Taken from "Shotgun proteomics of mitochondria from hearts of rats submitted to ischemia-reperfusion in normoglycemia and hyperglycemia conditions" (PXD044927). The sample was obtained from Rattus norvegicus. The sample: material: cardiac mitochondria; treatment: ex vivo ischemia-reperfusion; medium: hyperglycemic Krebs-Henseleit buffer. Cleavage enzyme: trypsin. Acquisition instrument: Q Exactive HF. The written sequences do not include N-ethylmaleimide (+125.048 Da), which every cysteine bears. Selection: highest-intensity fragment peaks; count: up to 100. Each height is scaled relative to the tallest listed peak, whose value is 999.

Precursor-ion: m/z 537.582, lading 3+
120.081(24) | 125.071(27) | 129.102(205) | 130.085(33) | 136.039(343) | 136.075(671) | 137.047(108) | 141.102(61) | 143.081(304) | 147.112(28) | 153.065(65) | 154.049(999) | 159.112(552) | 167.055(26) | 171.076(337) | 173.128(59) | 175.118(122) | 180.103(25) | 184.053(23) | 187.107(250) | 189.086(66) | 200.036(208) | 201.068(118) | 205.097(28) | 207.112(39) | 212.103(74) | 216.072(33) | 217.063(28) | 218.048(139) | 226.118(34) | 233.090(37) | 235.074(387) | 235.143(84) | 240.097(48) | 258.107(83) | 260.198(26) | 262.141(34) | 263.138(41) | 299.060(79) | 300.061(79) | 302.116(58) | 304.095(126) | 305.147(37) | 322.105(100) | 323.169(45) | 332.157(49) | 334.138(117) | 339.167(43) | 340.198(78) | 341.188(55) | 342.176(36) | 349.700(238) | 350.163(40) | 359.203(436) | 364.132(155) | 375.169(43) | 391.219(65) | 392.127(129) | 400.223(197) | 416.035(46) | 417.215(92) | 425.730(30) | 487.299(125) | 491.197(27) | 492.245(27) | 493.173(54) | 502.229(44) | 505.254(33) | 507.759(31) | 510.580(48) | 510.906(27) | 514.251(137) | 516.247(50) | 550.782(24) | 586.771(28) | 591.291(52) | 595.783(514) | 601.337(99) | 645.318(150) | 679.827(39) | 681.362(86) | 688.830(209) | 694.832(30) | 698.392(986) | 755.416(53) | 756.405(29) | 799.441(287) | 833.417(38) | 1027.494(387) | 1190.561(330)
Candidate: SM(+15.99)SVYCTPNKPSR (prob. 99%)
Formula: C67H107N19O23S2
Calculated monoisotopic mass: 1609.7229 Da
Intensity explained: 64%
Backbone bonds with an ion: 10 of 12
Order not shown by the fragments: S1-M2, P11-S12
Annotation:
- 698.392: y6
- 136.075: Imm-Y
- 159.112: int(SV-CO)
- 595.783: y9 2+
- 359.203: y3
- 235.074: b2
- 1027.494: y8
- 171.076: b2-CH4SO
- 1190.561: y9
- 799.441: y7
- 187.107: int(SV)
- 349.700: y6 2+
- 688.830: y11 2+
- 400.223: y7 2+
- 364.132: int(YC-CO)
- 645.318: y10 2+
- 514.251: y8 2+
- 392.127: int(YC)
- 304.095: b3-H2O
- 487.299: y4
- 175.118: y1
- 322.105: b3
- 601.337: y5
- 681.362: y6-NH3
- 235.143: int(VY-CO)
- 258.107: b3-CH4SO
- 340.198: int(PNK)
- 212.103: int(PN)
- 391.219: y7-H2O 2+
- 493.173: int(YCT)
- 516.247: precursor-CH4SO 3+
- 263.138: int(VY)
- 679.827: y11-H2O 2+
- 342.176: y3-NH3
- 217.063: b2-H2O
- 491.197: int(VYC)
- 180.103: y3 2+